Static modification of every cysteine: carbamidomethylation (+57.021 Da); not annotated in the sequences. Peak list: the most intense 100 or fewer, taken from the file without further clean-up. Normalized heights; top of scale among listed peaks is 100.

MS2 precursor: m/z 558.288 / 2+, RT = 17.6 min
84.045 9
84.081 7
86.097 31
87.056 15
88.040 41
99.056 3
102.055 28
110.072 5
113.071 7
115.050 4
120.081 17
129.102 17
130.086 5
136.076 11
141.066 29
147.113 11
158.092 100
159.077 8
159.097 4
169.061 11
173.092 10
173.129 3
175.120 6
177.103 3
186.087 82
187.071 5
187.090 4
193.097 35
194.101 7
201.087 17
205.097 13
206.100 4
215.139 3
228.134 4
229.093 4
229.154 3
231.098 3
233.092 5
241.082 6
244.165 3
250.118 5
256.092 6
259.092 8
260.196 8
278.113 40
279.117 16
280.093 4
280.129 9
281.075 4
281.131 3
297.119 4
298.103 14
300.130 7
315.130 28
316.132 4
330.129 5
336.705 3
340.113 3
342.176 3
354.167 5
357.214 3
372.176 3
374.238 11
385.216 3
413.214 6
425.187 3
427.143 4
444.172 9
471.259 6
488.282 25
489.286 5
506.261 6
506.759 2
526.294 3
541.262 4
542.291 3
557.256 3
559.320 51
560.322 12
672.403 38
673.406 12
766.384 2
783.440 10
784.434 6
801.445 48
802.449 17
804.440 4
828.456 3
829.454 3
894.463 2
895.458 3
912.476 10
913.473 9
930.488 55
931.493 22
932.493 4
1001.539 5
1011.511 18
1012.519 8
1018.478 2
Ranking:
#1 NAEELANNLK (prob. 99%)
Elemental formula: C46H78N14O18; Theoretical neutral mass: 1114.5619 Da; Explained intensity: 63%; Bonds covered: 7 of 9; Taxon: Homo sapiens; Stretches of unproven order: N1-A2, L5-A6
Marked peaks: 84.045 [immonium E-H2O]; 84.081 [immonium K-NH3]; 86.097 [immonium L/I]; 87.056 [a_1]; 102.055 [immonium E]; 129.102 [y_1-H2O]; 130.086 [y_1-NH3]; 147.113 [y_1]; 158.092 [a_2]; 159.097 [a_2 M+1]; 169.061 [b_2-NH3]; 173.092 [internal AE-CO]; 186.087 [b_2]; 187.090 [b_2 M+1]; 201.087 [internal AE]; 228.134 [internal NL]; 229.093 [internal NN]; 231.098 [internal EE-CO]; 241.082 [internal EE-H2O]; 259.092 [internal EE]; 260.196 [y_2]; 297.119 [b_3-H2O]; 298.103 [b_3-NH3]; 300.130 [internal ANN]; 315.130 [b_3]; 316.132 [b_3 M+1]; 330.129 [internal AEE]; 336.705 [y_6^2+]; 342.176 [internal NNL]; 354.167 [internal EEL-H2O]; 357.214 [y_3-NH3]; 372.176 [internal EEL]; 374.238 [y_3]; 413.214 [internal LANN]; 427.143 [b_4-NH3]; 444.172 [b_4]; 471.259 [y_4-NH3]; 488.282 [y_4]; 489.286 [y_4 M+1]; 542.291 [y_5-NH3]; 672.403 [y_6]; 673.406 [y_6 M+1]; 783.440 [y_7-H2O]; 801.445 [y_7]; 802.449 [y_7 M+1]; 912.476 [y_8-H2O]; 913.473 [y_8-H2O M+1]; 930.488 [y_8]; 931.493 [y_8 M+1]; 932.493 [y_8 M+2]

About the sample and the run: Organism(s): Homo sapiens. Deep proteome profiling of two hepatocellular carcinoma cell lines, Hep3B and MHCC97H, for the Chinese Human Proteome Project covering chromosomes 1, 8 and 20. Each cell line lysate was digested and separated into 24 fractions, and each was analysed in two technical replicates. Recorded for this sample: run type: fraction series; strain: Hep3B; material: cells; health: hepatocellular carcinoma; method: Q Exactive, data-dependent LC-MS/MS; fraction: fraction 21. Fragmentation | HCD.